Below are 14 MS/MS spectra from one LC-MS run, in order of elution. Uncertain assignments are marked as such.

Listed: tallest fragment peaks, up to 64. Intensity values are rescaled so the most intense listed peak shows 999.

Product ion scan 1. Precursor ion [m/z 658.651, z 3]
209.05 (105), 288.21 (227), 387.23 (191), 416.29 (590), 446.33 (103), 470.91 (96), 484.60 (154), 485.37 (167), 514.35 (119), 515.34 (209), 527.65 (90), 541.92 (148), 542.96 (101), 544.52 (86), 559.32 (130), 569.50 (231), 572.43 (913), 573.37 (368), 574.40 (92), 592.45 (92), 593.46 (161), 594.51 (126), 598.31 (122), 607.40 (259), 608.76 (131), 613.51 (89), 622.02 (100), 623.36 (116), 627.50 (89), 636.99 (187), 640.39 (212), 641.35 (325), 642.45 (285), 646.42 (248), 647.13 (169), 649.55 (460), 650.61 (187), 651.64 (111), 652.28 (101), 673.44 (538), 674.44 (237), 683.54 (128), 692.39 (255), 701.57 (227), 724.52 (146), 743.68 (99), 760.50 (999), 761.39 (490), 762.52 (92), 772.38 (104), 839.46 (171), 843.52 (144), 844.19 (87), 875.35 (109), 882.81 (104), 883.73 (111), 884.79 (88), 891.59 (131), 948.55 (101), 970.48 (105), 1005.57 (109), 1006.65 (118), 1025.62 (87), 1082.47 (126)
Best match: LSNHC(+57.02)GGIEGGMSTGQVLR isolated at M+1
Probability correct: 0.99
Theoretical neutral mass: 1971.9255 Da
Backbone bonds with an ion: 10 of 18
From protein: Chorismate synthase (aroC, U1FFX5)
Neutral mass: 1972.931 Da (M+1 peak)
Residues whose order the peaks leave open: L1-I8, L18-R19
Marked peaks: y(2) (288.21), y(3) (387.23), y(8)++ (446.33), y(4) (515.34), b(11)++ (541.92), y(5) (572.43), y(5) isotope (573.37), b(12)-H2O++ (598.31), b(12)++ (607.40), a(6) (641.35), y(6) (673.44), y(6) isotope (674.44), b(14)++ (701.57), y(7) (760.50), b(8) (839.46), b(17)++ (843.52), y(8) (891.59), y(9) (948.55), y(10) (1005.57), b(11) (1082.47)

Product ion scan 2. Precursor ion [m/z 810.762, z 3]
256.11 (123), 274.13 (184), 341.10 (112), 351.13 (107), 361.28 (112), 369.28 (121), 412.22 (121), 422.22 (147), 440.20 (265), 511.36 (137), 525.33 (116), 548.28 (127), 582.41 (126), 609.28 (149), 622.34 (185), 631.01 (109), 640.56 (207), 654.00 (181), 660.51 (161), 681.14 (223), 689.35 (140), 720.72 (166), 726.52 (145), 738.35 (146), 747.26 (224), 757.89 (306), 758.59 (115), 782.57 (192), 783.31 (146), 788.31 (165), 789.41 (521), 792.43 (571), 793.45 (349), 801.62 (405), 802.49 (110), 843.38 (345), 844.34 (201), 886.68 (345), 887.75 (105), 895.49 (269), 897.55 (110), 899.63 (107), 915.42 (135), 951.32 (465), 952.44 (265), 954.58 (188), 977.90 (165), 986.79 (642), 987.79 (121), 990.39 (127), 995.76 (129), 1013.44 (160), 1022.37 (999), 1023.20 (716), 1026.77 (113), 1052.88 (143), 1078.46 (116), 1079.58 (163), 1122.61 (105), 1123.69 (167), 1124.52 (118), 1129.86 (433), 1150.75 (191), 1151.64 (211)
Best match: TATIAAESGLHARPAAM(+15.99)FVQAATK isolated at M+1
Probability correct: 0.98
Theoretical neutral mass: 2428.2533 Da
Backbone bonds with an ion: 9 of 23
From protein: Phosphocarrier protein HPr (L860_09585, A0A9X5LTP6)
Neutral mass: 2429.264 Da (M+1 peak)
Residues whose order the peaks leave open: T1-T3, G9-L10, H11-A12, P14-K24
Marked peaks: b(3)-H2O (256.11), b(3) (274.13), b(4)-H2O (369.28), b(5)-H2O (440.20), b(6)-H2O (511.36), b(13)++ (640.56), y(12)++ (654.00), y(13)++ or b(14)++ (689.35), y(14)++ (757.89), y(16)++ (843.38), y(17)++ (886.68), b(10)-H2O (897.55), b(10) (915.42), y(18)++ (951.32), y(19)++ (986.79), y(20)++ (1022.37), y(21)++ (1078.46), b(12) (1123.69), b(12) isotope (1124.52), y(11) (1150.75)

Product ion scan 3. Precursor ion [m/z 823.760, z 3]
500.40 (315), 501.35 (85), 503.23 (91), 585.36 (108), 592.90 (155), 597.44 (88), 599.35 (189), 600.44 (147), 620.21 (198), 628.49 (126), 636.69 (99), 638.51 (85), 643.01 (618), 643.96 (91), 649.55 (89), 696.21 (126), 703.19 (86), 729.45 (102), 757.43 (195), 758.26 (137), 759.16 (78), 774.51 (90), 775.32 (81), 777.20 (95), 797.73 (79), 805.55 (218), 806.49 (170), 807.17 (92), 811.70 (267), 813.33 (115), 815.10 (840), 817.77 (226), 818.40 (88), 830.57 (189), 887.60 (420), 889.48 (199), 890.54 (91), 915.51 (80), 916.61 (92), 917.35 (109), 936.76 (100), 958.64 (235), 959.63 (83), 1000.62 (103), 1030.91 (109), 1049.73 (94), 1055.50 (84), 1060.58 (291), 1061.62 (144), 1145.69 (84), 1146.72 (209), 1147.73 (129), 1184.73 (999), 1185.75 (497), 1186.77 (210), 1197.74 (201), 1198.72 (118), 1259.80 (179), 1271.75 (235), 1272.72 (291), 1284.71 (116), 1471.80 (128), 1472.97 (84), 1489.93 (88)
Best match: VRDLLTMSSGHSPEQTEQLLAR isolated at M+1
Probability correct: 0.99
Theoretical neutral mass: 2467.2489 Da
Backbone bonds with an ion: 10 of 21
Neutral mass: 2468.258 Da (M+1 peak)
Residues whose order the peaks leave open: V1-D3, T6-S8, S9-G10, P13-E14, Q18-R22
Marked peaks: y(10)++ (592.90), b(5) (597.44), b(11)++ (599.35), y(5) (600.44), y(11)++ (636.69), b(12)++ (643.01), y(6) (729.45), y(14)++ (777.20), precursor-H2O+++ (817.77), y(7) (830.57), b(8) (916.61), y(17)++ (936.76), y(8) (958.64), y(8) isotope (959.63), y(19)++ (1049.73), b(10) (1060.58), b(10) isotope (1061.62), y(10) (1184.73), y(10) isotope (1185.75), b(11) (1197.74), b(11) isotope (1198.72), y(11) (1271.75), b(12) (1284.71)

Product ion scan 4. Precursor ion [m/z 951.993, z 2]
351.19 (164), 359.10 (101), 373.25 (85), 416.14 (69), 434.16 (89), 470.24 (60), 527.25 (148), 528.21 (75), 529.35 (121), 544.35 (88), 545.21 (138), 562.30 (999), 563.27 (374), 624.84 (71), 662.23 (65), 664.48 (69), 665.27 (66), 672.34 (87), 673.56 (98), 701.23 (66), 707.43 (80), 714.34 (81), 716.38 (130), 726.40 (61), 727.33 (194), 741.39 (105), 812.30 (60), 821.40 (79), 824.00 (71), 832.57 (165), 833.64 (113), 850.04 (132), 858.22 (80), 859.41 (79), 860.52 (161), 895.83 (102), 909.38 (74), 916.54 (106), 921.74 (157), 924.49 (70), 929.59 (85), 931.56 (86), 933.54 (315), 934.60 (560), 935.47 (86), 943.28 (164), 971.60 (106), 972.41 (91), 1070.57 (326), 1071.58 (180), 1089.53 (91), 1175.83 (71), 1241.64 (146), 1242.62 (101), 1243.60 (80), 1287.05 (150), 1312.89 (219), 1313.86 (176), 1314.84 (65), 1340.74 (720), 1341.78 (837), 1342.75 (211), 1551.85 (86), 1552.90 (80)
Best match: WASRPEMLVGNVPNFGK isolated at M+1
Probability correct: 0.99
Theoretical neutral mass: 1900.9618 Da
Backbone bonds with an ion: 7 of 16
From protein: PAC2 family protein (H641_01341, U1GJD6)
Neutral mass: 1901.971 Da (M+1 peak)
Residues whose order the peaks leave open: W1-R4, P5-E6, M7-L8, G10-N11, P13-N14, F15-K17
Marked peaks: y(3) (351.19), y(5)-H2O (544.35), y(5)-NH3 (545.21), y(5) (562.30), y(5) isotope (563.27), y(13)++ (701.23), b(6) (727.33), y(8) (832.57), y(8) isotope (833.64), y(9) (931.56), b(8) (971.60), b(9) (1070.57), b(9) isotope (1071.58), y(11) (1175.83), b(11) (1241.64), b(11) isotope (1242.62), b(12) (1340.74), b(14) (1551.85), b(14) isotope (1552.90)

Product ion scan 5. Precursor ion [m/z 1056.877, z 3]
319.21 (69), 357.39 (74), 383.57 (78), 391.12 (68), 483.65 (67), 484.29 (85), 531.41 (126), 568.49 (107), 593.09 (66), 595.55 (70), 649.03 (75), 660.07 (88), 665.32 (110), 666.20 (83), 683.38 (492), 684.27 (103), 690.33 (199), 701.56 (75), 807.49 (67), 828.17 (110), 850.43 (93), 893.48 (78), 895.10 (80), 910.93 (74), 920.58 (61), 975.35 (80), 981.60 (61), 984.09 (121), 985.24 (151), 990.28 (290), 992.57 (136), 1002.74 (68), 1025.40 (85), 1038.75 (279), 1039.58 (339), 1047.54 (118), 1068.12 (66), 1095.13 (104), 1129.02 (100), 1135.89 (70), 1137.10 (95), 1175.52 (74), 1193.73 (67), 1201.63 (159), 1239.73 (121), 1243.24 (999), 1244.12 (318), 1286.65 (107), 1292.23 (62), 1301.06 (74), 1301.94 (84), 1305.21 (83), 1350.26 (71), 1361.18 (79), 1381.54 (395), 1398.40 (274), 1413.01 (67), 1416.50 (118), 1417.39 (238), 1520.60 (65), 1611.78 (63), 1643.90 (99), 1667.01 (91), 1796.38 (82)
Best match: KAHAC(+57.02)DPLSAFGGVIATNRPVSVEMANQVK isolated at M+1
Probability correct: 0.90
Theoretical neutral mass: 3166.6016 Da
Backbone bonds with an ion: 11 of 29
From protein: Bifunctional purine biosynthesis protein PurH (purH, U1F9S8)
Neutral mass: 3167.609 Da (M+1 peak)
Residues whose order the peaks leave open: A4-C5, P7-L8, S9-I15, A16-R19, P20-V23, A26-K30
Marked peaks: b(3)-H2O (319.21), y(3)-NH3 (357.39), b(5) (568.49), b(6)-H2O (665.32), b(6) (683.38), b(6) isotope (684.27), y(6) (690.33), b(8) (893.48), b(19)++ (984.09), y(28)+++ (990.28), b(23)++ (1175.52), y(11) (1201.63), b(24)++ (1239.73), y(24)++ (1243.24), y(25)++ (1301.06), b(25)++ (1305.21), y(27)++ (1416.50), y(29)++ (1520.60), y(15) (1643.90)

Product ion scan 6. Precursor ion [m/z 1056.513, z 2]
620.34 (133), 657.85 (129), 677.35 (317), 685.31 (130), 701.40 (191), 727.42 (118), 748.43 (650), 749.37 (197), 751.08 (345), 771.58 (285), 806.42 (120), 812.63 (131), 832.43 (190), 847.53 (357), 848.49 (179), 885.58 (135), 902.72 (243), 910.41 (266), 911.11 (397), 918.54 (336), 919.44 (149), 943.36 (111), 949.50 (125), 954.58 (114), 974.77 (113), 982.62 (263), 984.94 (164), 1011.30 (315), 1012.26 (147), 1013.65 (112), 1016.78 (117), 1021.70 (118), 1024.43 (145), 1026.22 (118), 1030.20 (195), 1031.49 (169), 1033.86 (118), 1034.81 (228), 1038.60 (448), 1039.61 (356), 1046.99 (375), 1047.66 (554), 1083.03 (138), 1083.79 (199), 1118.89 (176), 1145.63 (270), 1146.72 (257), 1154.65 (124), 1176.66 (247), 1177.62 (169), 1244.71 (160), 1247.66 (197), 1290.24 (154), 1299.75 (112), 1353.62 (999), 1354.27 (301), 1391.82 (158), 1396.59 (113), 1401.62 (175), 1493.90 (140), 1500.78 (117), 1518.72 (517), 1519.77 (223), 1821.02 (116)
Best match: QYPN(+0.98)DTFVNLAVAGGSGSNAK isolated at M+1
Probability correct: 0.85
Other contenders: something unlisted, 0.15
Theoretical neutral mass: 2109.9967 Da
Backbone bonds with an ion: 10 of 20
From protein: Probable sugar-binding periplasmic protein (H641_05700, U1EXT0)
Neutral mass: 2111.011 Da (M+1 peak)
Residues whose order the peaks leave open: Q1-Y2, P3-T6, G15-K21
Marked peaks: y(7) (620.34), y(8) (677.35), y(9) (748.43), y(9) isotope (749.37), y(10) (847.53), y(10) isotope (848.49), y(19)++ (910.41), y(11) (918.54), y(11) isotope (919.44), b(8)-NH3 (949.50), y(12)-H2O (1013.65), y(12) (1031.49), precursor-H2O++ (1046.99), y(13) (1145.63), b(10)-NH3 (1176.66), b(10)-NH3 isotope (1177.62), y(14) (1244.71), b(11)-NH3 (1247.66), y(15) (1391.82)

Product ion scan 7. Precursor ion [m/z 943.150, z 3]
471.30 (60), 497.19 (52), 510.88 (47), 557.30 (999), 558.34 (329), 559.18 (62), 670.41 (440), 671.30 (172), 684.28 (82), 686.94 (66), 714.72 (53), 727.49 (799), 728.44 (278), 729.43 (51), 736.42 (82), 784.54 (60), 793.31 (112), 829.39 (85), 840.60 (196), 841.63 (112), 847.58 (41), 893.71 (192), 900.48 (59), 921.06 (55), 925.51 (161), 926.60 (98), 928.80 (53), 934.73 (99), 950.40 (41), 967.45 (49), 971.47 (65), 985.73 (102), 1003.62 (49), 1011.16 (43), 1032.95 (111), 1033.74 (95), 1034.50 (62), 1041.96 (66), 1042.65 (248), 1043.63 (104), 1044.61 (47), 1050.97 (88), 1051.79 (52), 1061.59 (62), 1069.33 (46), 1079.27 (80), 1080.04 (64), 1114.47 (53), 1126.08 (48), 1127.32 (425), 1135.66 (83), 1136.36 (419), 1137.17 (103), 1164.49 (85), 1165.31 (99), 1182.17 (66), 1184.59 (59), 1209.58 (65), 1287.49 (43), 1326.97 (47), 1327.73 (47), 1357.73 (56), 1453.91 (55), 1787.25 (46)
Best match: IAAYHVQ(+0.98)DSGLDTVDAQTTLGLPVDAR
Probability correct: 0.55
Other contenders: IAAYHVQDSGLDTVDAQTTLGLPVDAR isolated at M+1, 0.30; something unlisted, 0.15
Deamidation and a 13C precursor both add about 1 Da.
From protein: GTP cyclohydrolase-2 (ribA, U1GDF0)
Neutral mass: 2826.428 Da
Marked peaks (first sequence): y(9)++ (471.30), y(5) (557.30), y(5) isotope (558.34), y(6) (670.41), y(6) isotope (671.30), b(13)++ (686.94), y(7) (727.49), b(14)++ (736.42), b(7) (784.54), b(16)++ (829.39), y(8) (840.60), y(8) isotope (841.63), b(17)++ (893.71), b(19)-H2O++ (985.73), y(10) (1042.65), b(20)++ (1050.97), b(22)-H2O++ (1127.32), b(22)++ (1136.36), b(23)++ (1184.59), y(26)++ (1357.73)

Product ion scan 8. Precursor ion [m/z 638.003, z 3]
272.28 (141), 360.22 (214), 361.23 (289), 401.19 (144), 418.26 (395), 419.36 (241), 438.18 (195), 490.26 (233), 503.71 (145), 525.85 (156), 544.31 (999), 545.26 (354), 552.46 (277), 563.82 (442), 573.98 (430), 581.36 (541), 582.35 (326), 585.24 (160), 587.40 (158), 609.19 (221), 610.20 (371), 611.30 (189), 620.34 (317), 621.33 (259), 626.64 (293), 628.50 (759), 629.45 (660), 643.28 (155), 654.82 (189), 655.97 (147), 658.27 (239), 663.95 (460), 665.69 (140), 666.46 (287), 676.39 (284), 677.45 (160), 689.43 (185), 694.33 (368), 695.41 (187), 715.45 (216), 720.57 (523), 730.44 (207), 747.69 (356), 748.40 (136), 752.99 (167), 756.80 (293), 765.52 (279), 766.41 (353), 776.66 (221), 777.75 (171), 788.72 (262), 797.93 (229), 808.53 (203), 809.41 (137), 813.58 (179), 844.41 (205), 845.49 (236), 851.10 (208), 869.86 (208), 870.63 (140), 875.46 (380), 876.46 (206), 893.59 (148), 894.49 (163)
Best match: GHAVTAVGDPLQAIYGWR isolated at M+1
Probability correct: 0.99
Theoretical neutral mass: 1909.9799 Da
Backbone bonds with an ion: 8 of 17
From protein: DNA 3'-5' helicase (H641_02222, U1FE45)
Neutral mass: 1910.987 Da (M+1 peak)
Residues whose order the peaks leave open: G1-G8, P10-L11, W17-R18
Marked peaks: y(2) (361.23), y(3)-NH3 (401.19), y(3) (418.26), y(9)++ (552.46), b(12)++ (573.98), y(4) (581.36), y(10)++ (610.20), y(5) (694.33), y(5) isotope (695.41), b(15)++ (747.69), y(6)-NH3 (748.40), y(6) (765.52), b(9) (808.53), b(9) isotope (809.41), y(7)-H2O (875.46), y(7) (893.59)

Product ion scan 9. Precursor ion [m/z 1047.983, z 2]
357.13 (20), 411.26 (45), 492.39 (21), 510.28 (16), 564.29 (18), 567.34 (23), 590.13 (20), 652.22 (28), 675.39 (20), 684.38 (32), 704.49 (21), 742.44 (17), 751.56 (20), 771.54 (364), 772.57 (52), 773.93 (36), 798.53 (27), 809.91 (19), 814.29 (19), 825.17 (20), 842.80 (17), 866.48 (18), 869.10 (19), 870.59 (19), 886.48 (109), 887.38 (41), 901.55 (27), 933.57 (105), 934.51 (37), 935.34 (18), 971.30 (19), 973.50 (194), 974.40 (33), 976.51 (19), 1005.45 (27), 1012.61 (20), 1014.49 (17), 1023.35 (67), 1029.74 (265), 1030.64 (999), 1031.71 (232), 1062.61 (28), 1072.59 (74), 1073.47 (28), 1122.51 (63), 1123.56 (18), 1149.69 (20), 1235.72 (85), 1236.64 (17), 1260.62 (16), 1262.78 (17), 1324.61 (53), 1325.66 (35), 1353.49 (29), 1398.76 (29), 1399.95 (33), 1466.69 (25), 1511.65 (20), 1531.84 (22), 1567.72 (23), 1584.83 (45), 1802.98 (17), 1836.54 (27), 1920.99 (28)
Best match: YAEFGEYYVSN(+0.98)GFGVVHR
Probability correct: 0.98
Theoretical neutral mass: 2093.9483 Da
Backbone bonds with an ion: 10 of 17
From protein: Phosphoglycerate kinase (pgk, U1F9C7)
Neutral mass: 2093.951 Da
Residues whose order the peaks leave open: Y1-F4, G5-E6, G12-F13, G14-V15, V16-H17
Marked peaks: y(3) (411.26), y(4)-H2O (492.39), y(5) (567.34), y(7) (771.54), y(7) isotope (772.57), y(8) (886.48), y(8) isotope (887.38), y(9) (973.50), y(9) isotope (974.40), b(8)-H2O (1005.45), b(8) (1023.35), y(10) (1072.59), y(10) isotope (1073.47), b(9) (1122.51), b(9) isotope (1123.56), y(11) (1235.72), y(11) isotope (1236.64), b(11) (1324.61), b(11) isotope (1325.66), y(12) (1398.76), b(13)-NH3 (1511.65), y(14) (1584.83), b(17) (1920.99)

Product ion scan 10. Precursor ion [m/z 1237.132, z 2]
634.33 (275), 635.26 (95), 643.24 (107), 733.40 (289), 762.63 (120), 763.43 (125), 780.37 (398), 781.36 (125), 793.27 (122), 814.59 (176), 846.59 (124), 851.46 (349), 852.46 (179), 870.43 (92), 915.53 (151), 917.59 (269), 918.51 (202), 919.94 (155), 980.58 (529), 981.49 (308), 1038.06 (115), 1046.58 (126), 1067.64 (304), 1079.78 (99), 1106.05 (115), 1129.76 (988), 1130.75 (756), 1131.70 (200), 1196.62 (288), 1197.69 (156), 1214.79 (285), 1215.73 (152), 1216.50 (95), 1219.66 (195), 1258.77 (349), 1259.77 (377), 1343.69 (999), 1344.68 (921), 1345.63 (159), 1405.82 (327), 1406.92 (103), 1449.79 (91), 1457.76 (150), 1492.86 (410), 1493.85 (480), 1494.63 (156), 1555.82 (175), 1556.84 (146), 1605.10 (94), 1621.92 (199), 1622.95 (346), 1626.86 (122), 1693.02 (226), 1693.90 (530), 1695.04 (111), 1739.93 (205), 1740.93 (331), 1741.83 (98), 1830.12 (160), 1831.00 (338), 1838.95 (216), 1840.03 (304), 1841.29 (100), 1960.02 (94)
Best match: TGELLEHAESFEPDAIVSTTVVK isolated at M+1
Probability correct: 0.99
Theoretical neutral mass: 2471.2431 Da
Backbone bonds with an ion: 11 of 22
Neutral mass: 2472.249 Da (M+1 peak)
Residues whose order the peaks leave open: T1-E6, P13-D14, S18-K23
Marked peaks: y(6) (634.33), y(6) isotope (635.26), y(7) (733.40), b(7)-NH3 (763.43), b(7) (780.37), b(7) isotope (781.36), y(8) (846.59), b(8) (851.46), b(8) isotope (852.46), y(17)++ (915.53), y(9) (917.59), y(9) isotope (918.51), b(9) (980.58), b(9) isotope (981.49), b(10) (1067.64), y(11) (1129.76), y(11) isotope (1130.75), b(11)-H2O (1196.62), b(11)-H2O isotope (1197.69), y(12) (1258.77), b(12) (1343.69), b(12) isotope (1344.68), y(13) (1405.82), y(13) isotope (1406.92), y(14) (1492.86), b(14) (1555.82), b(14) isotope (1556.84), y(15) (1621.92), b(15) (1626.86), y(16) (1693.02), b(16) (1739.93), y(17) (1830.12), b(17) (1838.95), b(17) isotope (1840.03)

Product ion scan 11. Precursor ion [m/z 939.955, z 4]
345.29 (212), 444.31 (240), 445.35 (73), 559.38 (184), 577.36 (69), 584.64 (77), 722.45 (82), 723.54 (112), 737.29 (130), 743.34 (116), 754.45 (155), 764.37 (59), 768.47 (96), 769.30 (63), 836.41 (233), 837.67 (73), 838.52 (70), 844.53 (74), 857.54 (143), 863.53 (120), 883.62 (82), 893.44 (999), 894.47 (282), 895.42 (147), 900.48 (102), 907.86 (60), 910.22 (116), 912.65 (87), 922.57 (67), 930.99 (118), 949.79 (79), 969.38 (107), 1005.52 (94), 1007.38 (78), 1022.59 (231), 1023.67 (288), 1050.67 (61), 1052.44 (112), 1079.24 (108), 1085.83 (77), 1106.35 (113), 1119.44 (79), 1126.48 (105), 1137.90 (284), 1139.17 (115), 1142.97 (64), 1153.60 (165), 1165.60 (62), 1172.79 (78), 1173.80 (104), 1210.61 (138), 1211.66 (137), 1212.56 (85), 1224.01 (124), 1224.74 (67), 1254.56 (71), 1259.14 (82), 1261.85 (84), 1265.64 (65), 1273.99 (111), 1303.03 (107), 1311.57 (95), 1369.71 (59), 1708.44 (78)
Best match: TLDEYFPN(+0.98)KVHQQIVSEPFATTGMEGNYDVVAR
Probability correct: 0.40
Other contenders: TLDEYFPNKVHQ(+0.98)QIVSEPFATTGMEGNYDVVAR, 0.25; TLDEYFPNKVHQQ(+0.98)IVSEPFATTGMEGNYDVVAR, 0.10; TLDEYFPNKVHQQIVSEPFATTGMEGNYDVVAR isolated at M+1, 0.05; something unlisted, 0.20
Neutral mass: 3755.791 Da
Marked peaks (first sequence): y(3) (345.29), y(4) (444.31), y(4) isotope (445.35), y(5) (559.38), y(10)++ (577.36), y(6) (722.45), b(12)++ (737.29), y(7) (836.41), y(24)+++ (883.62), y(8) (893.44), y(8) isotope (894.47), b(24)+++ (912.65), y(9)-NH3 (1005.52), y(9) (1022.59), b(19)++ (1137.90), y(10) (1153.60), y(11) (1210.61), b(21)++ (1224.01), b(22)++ (1273.99), b(23)++ (1303.03), y(12) (1311.57)

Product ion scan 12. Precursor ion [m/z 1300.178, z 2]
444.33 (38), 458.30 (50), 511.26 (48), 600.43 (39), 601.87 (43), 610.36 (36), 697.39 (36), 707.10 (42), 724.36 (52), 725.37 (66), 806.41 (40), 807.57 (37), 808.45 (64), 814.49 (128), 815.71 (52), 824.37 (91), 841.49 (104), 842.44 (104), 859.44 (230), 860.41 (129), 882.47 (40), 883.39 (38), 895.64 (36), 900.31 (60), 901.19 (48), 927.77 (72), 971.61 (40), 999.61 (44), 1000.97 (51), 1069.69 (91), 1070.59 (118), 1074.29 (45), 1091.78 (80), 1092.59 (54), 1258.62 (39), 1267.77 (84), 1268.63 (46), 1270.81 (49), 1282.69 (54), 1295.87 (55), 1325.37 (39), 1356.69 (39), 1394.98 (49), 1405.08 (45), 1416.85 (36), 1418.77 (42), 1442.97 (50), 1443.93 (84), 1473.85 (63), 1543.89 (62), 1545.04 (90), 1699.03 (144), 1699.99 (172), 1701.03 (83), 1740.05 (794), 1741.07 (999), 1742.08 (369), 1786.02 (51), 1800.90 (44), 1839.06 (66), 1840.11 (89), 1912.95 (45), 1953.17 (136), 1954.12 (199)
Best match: DGSSVTVNVPVTFPEAALGAEVSVPR isolated at M+1
Probability correct: 0.90
Theoretical neutral mass: 2597.3337 Da
Backbone bonds with an ion: 11 of 25
From protein: Chaperone protein DnaJ (dnaJ, U1FBP9)
Neutral mass: 2598.341 Da (M+1 peak)
Residues whose order the peaks leave open: D1-V7, P10-V11, P14-E15, G19-A20, E21-V22, S23-R26
Marked peaks: y(4) (458.30), y(8) (814.49), b(9)-H2O (841.49), b(9)-NH3 (842.44), b(9) (859.44), b(9) isotope (860.41), y(9) (927.77), y(11) (1069.69), y(13) (1295.87), y(14) (1442.97), y(15) (1543.89), y(17) (1740.05), y(17) isotope (1741.07), y(18) (1839.06), y(18) isotope (1840.11), b(20) (1912.95), y(19) (1953.17), y(19) isotope (1954.12)

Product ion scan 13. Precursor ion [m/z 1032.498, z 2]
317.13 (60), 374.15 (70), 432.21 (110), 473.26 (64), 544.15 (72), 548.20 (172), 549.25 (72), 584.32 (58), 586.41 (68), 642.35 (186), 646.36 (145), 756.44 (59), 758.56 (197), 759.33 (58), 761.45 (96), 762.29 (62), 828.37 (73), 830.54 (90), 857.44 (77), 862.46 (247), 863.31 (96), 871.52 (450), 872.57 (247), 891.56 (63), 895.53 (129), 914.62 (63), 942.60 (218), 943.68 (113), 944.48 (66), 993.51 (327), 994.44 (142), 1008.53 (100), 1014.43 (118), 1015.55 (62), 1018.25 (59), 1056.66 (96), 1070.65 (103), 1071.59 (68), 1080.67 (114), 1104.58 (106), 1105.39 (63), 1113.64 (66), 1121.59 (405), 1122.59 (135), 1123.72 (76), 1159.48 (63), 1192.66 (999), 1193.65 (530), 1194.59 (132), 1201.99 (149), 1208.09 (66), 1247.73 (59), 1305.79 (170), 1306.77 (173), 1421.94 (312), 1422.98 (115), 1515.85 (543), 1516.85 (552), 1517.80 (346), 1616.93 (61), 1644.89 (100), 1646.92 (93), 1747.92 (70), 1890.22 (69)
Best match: FDGVEPLIAQMTDDVDAAR isolated at M+1
Probability correct: 0.99
Theoretical neutral mass: 2061.9677 Da
Backbone bonds with an ion: 10 of 18
Neutral mass: 2062.981 Da (M+1 peak)
Residues whose order the peaks leave open: F1-V4, P6-L7, D14-V15, D16-R19
Marked peaks: y(4) (432.21), b(5) (548.20), b(5) isotope (549.25), y(6) (646.36), b(7) or y(14)++ (758.56), y(7) (761.45), y(8) (862.46), y(8) isotope (863.31), b(8) (871.52), a(9) (914.62), b(9) (942.60), b(9) isotope (943.68), y(9) (993.51), y(9) isotope (994.44), b(10) (1070.65), b(10) isotope (1071.59), y(10)-NH3 (1104.58), y(10)-NH3 isotope (1105.39), y(10) (1121.59), y(10) isotope (1122.59), y(11) (1192.66), y(11) isotope (1193.65), y(12) (1305.79), y(12) isotope (1306.77), y(14) (1515.85), y(14) isotope (1516.85), y(15) (1644.89)

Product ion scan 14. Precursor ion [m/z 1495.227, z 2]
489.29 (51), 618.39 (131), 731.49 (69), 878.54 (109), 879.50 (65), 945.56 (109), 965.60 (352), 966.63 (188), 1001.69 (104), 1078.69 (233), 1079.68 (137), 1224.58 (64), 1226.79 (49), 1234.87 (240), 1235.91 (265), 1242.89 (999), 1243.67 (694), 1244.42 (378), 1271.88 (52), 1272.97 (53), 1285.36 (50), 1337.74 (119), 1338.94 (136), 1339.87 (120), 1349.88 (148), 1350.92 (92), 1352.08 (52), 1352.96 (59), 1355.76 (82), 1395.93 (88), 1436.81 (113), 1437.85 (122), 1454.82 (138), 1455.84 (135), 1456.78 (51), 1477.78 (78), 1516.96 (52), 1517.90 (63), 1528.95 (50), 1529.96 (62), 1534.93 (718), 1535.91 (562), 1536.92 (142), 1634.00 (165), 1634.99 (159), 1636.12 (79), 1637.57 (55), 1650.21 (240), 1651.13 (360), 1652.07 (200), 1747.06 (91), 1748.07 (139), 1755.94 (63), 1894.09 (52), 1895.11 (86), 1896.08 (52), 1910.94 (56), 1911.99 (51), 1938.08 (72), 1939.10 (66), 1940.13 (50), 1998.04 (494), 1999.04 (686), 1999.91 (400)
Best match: EAGYVGAGTC(+57.02)EFLVGQDGVISFLEVNTR isolated at M+1
Probability correct: 0.90
Other contenders: EAGYVGAGTC(+57.02)EFLVGQ(+0.98)DGVISFLEVNTR, 0.10
Deamidation and a 13C precursor both add about 1 Da.
Theoretical neutral mass: 2987.4335 Da
Backbone bonds with an ion: 12 of 27
From protein: biotin carboxylase (H641_06855, U1F989)
Neutral mass: 2988.439 Da (M+1 peak)
Residues whose order the peaks leave open: E1-F12, G18-V19, V25-R28
Marked peaks (first sequence): y(4) (489.29), y(5) (618.39), y(6) (731.49), y(7) (878.54), y(7) isotope (879.50), y(8) (965.60), y(9) (1078.69), y(9) isotope (1079.68), b(12)-H2O (1224.58), y(11) (1234.87), b(13)-H2O (1337.74), y(12) (1349.88), y(12) isotope (1350.92), b(13) (1355.76), b(14)-H2O (1436.81), b(14) (1454.82), b(14) isotope (1455.84), y(13) (1477.78), y(14)-H2O (1516.96), y(14)-NH3 (1517.90), y(14) (1534.93), y(14) isotope (1535.91), y(15) (1634.00), y(15) isotope (1634.99), y(16) (1747.06), b(19) (1910.94), b(19) isotope (1911.99)

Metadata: The sample under study is from Cutibacterium granulosum DSM 20700. Digestion protease: trypsin. Note that the data were acquired on Orbitrap Fusion Lumos with CID fragmentation. Fragments were measured at unit resolution, so match them within 0.5 m/z.